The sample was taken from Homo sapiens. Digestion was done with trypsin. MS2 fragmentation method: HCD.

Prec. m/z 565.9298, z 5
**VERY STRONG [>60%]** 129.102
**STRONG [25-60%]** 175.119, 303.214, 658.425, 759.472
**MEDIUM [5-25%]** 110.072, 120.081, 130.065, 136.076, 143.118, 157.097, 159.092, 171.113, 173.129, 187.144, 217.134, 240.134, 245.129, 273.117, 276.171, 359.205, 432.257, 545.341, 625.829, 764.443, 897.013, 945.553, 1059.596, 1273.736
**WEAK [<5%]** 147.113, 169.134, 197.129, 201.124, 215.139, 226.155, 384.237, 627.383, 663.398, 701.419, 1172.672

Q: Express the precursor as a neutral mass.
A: First m/z − 1.00728, then × 5: 2824.613 Da.

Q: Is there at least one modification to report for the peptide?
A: No, none to report.

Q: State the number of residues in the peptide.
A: 24 residues long.

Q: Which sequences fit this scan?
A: LGVTGNIKIHPFFKTINWTLLEKR [99%]

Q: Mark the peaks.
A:
129.102: int(GV-CO)
658.425: y5
175.119: y1
759.472: y6
303.214: y2
120.081: immonium F
545.341: y4
159.092: immonium W
110.072: immonium H
1059.596: y8
273.117: int(TGN)
432.257: y3
945.553: y7
157.097: int(GV)
171.113: b2
187.144: int(TI-CO)
217.134: int(PF-CO)
245.129: int(PF)
897.013: y14²⁺
143.118: a2
1273.736: y10
173.129: int(VT-CO)
276.171: int(FK)
1172.672: y9
215.139: int(TI)
201.124: int(VT)
701.419: y11²⁺
197.129: int(TI-H2O)

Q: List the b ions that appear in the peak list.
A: b2.